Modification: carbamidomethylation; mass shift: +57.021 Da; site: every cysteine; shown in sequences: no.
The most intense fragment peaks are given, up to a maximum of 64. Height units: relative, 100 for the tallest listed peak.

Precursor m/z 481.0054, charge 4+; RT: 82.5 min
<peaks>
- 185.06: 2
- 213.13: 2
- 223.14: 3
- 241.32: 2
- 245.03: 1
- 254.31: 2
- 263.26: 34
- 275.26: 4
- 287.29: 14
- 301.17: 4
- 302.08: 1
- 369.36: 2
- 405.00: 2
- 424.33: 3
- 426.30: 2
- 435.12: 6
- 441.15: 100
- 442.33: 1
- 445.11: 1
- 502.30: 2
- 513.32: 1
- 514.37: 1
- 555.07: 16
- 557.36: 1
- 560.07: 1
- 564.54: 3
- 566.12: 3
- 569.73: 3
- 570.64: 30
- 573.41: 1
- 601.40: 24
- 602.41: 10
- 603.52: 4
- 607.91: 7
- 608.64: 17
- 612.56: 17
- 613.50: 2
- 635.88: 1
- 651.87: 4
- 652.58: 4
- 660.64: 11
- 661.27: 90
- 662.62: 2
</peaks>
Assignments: 661.27 -> y5, 555.07 -> y9^2, 612.56 -> y10^2, 660.64 -> y11^2, 441.15 -> y11^3, 570.64 -> y14^3, 213.13 -> b2, 369.36 -> b3, 601.40 -> b5, 301.17 -> b5^2, 602.41 -> b5 iso1
Match: VIRTMPDGDKFFRLPE
Estimated probability: 99%
Other contenders: none close
Precursor mass error: -0.1 ppm | Protein match: LSM complex subunit lsm4 (lsm4, O14352) | Protein positions: 43-58 | Taxon: Schizosaccharomyces pombe | Neutral mass: 1919.992 Da

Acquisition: The sample originates from Schizosaccharomyces pombe OY26. Conditions of this sample: strain: oy26; material: whole cell lysate; extract: in-gel digest with GluC. The proteins underwent Glu-C digestion. These are CID spectra acquired on LTQ Orbitrap Elite. Fragment tolerance: 0.5 m/z.